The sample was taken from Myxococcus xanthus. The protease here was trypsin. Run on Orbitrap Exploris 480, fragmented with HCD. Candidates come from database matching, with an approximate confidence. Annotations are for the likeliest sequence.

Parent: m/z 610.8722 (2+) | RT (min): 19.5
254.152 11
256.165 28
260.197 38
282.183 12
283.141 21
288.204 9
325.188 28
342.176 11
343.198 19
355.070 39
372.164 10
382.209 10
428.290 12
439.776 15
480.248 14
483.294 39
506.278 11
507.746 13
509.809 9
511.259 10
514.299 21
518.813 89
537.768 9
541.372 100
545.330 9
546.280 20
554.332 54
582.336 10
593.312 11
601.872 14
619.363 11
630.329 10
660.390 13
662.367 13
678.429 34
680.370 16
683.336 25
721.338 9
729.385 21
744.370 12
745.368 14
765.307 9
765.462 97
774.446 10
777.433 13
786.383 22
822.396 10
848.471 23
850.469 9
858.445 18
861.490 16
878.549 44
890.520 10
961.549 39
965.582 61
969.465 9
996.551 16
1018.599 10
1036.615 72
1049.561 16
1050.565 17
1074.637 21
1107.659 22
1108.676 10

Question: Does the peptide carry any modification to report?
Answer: No reportable modification.

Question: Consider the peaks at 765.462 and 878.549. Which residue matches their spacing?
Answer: The gap comes to 113.087. The residue that fits is leucine or isoleucine (L/I), residue mass 113.084.

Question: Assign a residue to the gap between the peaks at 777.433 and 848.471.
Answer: The separation is 71.038, consistent with alanine (A) at residue mass 71.037.

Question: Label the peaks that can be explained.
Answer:
| m/z | ion |
|---|---|
| 256.165 | b(3) |
| 260.197 | y(2) |
| 282.183 | internal PAI |
| 325.188 | b(4)-H2O |
| 343.198 | b(4) |
| 439.776 | y(8) 2+ |
| 483.294 | y(9) 2+ |
| 509.809 | y(10)-H2O 2+ |
| 518.813 | y(10) 2+ |
| 541.372 | y(5) |
| 545.330 | y(11)-H2O 2+ |
| 554.332 | y(11) 2+ |
| 601.872 | p-H2O 2+ |
| 662.367 | b(7)-H2O |
| 678.429 | y(6) |
| 680.370 | b(7) |
| 765.462 | y(7) |
| 777.433 | b(8) |
| 848.471 | b(9) |
| 878.549 | y(8) |
| 961.549 | b(10) |
| 965.582 | y(9) |
| 1018.599 | y(10)-H2O |
| 1036.615 | y(10) |
| 1074.637 | b(11) |
| 1107.659 | y(11) |

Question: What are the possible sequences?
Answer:
1. LAASLSHPAILK [confident]

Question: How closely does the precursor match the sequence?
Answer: The calculated m/z is 610.8717, so the error is +0.8 ppm.

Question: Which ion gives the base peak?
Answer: m/z 541.372 corresponds to y(5), i.e. the last 5 residues (PAILK), charge 1+.

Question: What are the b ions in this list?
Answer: b3, b4, b7, b8, b9, b10 and b11.

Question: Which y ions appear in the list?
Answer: y2, y5, y6, y7, y8, y9, y10 and y11.